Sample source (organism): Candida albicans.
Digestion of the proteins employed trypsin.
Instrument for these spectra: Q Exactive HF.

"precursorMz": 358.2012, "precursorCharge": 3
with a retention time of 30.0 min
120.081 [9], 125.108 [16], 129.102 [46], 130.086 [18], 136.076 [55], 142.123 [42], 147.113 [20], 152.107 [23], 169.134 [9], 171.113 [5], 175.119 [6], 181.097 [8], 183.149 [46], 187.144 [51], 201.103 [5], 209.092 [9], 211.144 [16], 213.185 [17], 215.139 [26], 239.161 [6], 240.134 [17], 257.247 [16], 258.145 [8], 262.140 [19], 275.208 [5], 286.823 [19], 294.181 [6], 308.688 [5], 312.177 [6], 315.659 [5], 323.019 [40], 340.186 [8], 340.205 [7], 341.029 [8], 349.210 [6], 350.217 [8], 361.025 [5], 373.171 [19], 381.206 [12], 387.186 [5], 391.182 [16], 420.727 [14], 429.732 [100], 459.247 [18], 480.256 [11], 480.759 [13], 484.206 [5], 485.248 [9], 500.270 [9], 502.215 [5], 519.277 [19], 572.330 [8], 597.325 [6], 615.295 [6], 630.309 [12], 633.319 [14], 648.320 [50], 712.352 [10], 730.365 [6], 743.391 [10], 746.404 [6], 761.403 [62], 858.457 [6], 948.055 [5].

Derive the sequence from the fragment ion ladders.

For the precursor at m/z 358.2012 in charge state 3+, the neutral mass is 1071.582 Da.

y series, C-terminal residue first, counted from water plus a proton (19.018):
y1 147.113: +128.095 = K
y2 262.140: +115.027 = D
y3 391.182: +129.042 = E
y4 519.277: +128.095 = K
y5 648.320: +129.043 = E
y6 761.403: +113.083 = L/I
y7 858.457: +97.054 = P
Remaining mass between the last y ion and MH+: 214.13 = a mass that would fit L/I + T

Together the steps give [214.13 Da]PLEKEDK, with each open stretch written as its mass. Leu and Ile weigh the same, so both are written L.

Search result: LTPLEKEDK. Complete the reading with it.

- LT: calculated 214.132, observed 214.13
Calculated mass 1071.581 Da; observed 1071.582 Da.

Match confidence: confident, 99%
Ion assignments: y1-H2O at 129.102, y1-NH3 at 130.086, y1 at 147.113, int(PL-CO) at 183.149, a2 at 187.144, int(PL) at 211.144, b2 at 215.139, int(EK-H2O) at 240.134, int(EK) at 258.145, y2 at 262.140, y7+++ at 286.823, b3-H2O at 294.181, y5-H2O++ at 315.659, int(PLE) at 340.186, y3-H2O at 373.171, y6++ at 381.206, int(EKE) at 387.186, y3 at 391.182, y7-H2O++ at 420.727, y7++ at 429.732, y8++ at 480.256, y8++ 13C at 480.759, int(LEKE) at 500.270, int(EKED) at 502.215, y4 at 519.277, int(PLEKE) at 597.325, y5-H2O at 630.309, y5 at 648.320, int(PLEKED) at 712.352, y6-H2O at 743.391, y6 at 761.403, y7 at 858.457